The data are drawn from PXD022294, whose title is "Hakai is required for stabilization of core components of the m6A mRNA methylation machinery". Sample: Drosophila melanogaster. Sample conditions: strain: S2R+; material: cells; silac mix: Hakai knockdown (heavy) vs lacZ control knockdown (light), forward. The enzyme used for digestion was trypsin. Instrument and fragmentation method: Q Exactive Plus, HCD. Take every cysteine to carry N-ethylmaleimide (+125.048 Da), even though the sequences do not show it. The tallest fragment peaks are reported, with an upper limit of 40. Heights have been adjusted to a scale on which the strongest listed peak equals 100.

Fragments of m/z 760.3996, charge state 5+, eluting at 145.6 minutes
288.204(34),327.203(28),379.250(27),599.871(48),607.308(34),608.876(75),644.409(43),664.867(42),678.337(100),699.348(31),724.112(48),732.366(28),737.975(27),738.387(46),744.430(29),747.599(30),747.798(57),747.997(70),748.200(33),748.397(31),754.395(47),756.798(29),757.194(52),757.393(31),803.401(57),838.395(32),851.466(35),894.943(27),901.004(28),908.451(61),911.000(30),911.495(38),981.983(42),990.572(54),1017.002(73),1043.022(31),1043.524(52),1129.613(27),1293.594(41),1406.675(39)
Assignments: none
Putative peptide: not identified